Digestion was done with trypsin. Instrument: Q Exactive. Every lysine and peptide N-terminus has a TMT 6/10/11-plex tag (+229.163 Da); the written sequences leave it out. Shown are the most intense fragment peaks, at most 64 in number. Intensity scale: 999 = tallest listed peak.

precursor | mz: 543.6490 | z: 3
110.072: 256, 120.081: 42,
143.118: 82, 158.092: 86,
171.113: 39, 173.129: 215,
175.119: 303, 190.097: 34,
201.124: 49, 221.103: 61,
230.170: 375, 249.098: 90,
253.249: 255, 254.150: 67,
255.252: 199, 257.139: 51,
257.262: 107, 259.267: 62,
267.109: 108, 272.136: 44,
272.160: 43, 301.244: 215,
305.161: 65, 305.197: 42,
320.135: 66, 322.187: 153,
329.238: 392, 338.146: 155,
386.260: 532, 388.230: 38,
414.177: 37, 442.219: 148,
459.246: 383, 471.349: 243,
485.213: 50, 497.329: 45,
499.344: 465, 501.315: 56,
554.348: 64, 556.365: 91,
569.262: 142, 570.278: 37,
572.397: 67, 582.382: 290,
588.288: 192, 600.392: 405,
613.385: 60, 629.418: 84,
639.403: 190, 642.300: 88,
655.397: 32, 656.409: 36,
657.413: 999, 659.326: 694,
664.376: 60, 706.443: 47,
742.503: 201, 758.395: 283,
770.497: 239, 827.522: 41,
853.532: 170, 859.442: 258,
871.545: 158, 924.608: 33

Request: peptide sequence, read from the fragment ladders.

The 3+ precursor ion, m/z 543.6490, has neutral mass 1627.925 Da.

Take water plus a proton (19.018) as the start and read the y series from the C-terminus:
y1 175.119: +156.101 = R
y2 322.187: +147.068 = F
y3 459.246: +137.059 = H
y4 588.288: +129.042 = E
y5 659.326: +71.038 = A
y6 758.395: +99.069 = V
y7 859.442: +101.047 = T
Spacing between the final y ion and MH+: 769.49 = a gap of unknown composition

b ladder, starting at 1.007 for a proton, read from the N-terminus:
b1 329.238: +328.231 = V with the terminal +229.16
b2 386.260: +57.022 = G
b3 499.344: +113.084 = L/I
b4 600.392: +101.048 = T
b5 657.413: +57.021 = G
b6 770.497: +113.084 = L/I
b7 871.545: +101.048 = T

The match is VGLTGLTVAEHFR (calculated mass 1627.925 Da). Telling L from I takes more than these masses.

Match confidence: confident
Peaks accounted for:
175.119  y1
322.187  y2
459.246  y3
588.288  y4
659.326  y5
758.395  y6
859.442  y7
329.238  b1
386.260  b2
499.344  b3
600.392  b4
657.413  b5
770.497  b6
871.545  b7
158.092  y1-NH3
305.161  y2-NH3
442.219  y3-NH3
570.278  y4-H2O
642.300  y5-NH3
582.382  b4-H2O
639.403  b5-H2O
853.532  b7-H2O
301.244  a1
471.349  a3
572.397  a4
629.418  a5
742.503  a6
143.118  int. GL-CO
171.113  int. GL
173.129  int. TV-CO
201.124  int. TV
249.098  int. EH-H2O
254.150  int. GLT-H2O
267.109  int. EH
272.160  int. GLT
320.135  int. AEH-H2O
338.146  int. AEH
414.177  int. EHF
485.213  int. AEHF
110.072  imm. H
120.081  imm. F
230.170  intact tag